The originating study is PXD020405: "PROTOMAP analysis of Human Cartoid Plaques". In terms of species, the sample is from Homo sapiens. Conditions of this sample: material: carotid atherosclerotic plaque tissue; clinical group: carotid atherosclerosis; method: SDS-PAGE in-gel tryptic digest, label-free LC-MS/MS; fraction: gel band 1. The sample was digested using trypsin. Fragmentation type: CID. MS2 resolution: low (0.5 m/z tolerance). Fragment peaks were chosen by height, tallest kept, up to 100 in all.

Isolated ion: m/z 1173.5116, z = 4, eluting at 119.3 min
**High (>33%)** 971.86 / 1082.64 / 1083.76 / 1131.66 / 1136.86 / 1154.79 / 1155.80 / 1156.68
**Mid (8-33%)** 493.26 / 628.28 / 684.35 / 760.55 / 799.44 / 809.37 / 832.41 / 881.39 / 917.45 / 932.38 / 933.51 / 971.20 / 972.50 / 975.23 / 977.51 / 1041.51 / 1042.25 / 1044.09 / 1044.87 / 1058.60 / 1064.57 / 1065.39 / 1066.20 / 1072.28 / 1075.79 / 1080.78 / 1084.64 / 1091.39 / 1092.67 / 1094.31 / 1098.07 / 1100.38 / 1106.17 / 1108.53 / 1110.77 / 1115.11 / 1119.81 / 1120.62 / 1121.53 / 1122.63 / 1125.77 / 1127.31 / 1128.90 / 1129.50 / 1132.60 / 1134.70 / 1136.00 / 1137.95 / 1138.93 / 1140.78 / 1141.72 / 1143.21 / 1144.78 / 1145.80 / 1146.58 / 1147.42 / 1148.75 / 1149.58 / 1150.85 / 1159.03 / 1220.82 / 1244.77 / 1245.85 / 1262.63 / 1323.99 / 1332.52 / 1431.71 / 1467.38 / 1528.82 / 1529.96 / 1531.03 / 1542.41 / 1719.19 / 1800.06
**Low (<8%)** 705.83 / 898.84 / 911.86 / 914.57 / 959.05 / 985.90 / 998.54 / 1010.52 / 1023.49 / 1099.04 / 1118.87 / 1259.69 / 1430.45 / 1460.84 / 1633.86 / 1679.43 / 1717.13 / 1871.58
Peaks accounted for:
y10 1131.66
y11 +Q 1259.69
y22++ 1262.63
y25++ +RRP 1467.38
b7 809.37
b9 +C(cam)I 1082.64
b26+++ 1010.52
b29++ +NEC(cam) 1717.13
b9-H2O 1064.57
y27+++ or b18-H2O++ 1075.79
b9 isotope 1083.76
y10 isotope 1132.60
Candidate peptides:
  NLIGTYM(ox)C(cam)IC(pam)GPGYQRRPDGEGC(cam)VDENEC(cam)QTKPGIC(cam)ENGR	0.20
  NLIGTYMC(cam)IC(pam)GP(ox)GYQRRPDGEGC(cam)VDENEC(cam)QTKPGIC(cam)ENGR	0.05
The peaks do not settle the modification site.
Neutral mass: 4690.017 Da